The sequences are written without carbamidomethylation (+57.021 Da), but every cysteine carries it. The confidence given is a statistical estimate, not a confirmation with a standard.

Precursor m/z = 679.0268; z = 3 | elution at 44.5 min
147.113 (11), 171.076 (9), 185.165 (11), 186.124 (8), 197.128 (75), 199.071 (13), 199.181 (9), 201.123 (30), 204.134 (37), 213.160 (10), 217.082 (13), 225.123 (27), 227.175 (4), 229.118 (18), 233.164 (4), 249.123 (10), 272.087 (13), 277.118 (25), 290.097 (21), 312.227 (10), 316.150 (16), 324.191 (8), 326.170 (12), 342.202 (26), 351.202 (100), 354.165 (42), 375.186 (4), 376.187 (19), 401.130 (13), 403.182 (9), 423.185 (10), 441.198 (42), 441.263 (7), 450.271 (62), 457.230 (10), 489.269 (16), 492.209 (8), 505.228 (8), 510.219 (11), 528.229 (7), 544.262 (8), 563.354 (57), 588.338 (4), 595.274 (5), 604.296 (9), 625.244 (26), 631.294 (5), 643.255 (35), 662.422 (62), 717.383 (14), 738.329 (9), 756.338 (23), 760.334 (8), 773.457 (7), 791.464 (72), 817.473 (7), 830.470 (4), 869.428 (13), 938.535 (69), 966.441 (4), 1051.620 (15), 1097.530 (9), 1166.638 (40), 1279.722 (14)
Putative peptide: (-17.03)-QLESSDLLDLFEVLVFGK [high, 99%]
Bonds covered: 16 of 17
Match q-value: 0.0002
Taxon: Helicobacter pylori
Precursor neutral mass: 2034.059 Da
Order taken from the database: Q1-L2
Fragment ions:
y1 147.113
VL-28 internal 185.165
y2-18 186.124
a2 197.128
ES-18 internal 199.071
LL-28 internal 199.181
DL-28 internal 201.123
y2 204.134
VL internal 213.160
ES internal 217.082
b2 225.123
LL internal 227.175
DL internal 229.118
FE-28 internal 249.123
SSD-18 internal 272.087
FE internal 277.118
SSD internal 290.097
VLV internal 312.227
SDL internal 316.150
a3 326.170
DLL internal 342.202
y3 351.202
b3 354.165
DLF internal 376.187
SSDL internal 403.182
b4-18 423.185
b4 441.198
y4 450.271
DLLD internal 457.230
LDLF internal 489.269
DLFE internal 505.228
b5-18 510.219
b5 528.229
y5 563.354
b6-18 625.244
b6 643.255
y6 662.422
b7-18 738.329
b7 756.338
y7-18 773.457
y7 791.464
b8 869.428
y8 938.535
b9-18 966.441
y9 1051.620
b10 1097.530
y10 1166.638
y11 1279.722

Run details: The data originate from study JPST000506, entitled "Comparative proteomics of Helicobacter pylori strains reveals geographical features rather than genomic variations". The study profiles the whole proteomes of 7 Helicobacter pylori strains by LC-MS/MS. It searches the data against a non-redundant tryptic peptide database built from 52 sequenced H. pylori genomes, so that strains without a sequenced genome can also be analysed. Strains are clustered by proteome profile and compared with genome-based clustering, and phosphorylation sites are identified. Experimental condition: organism: Helicobacter pylori. Protein cleavage by trypsin.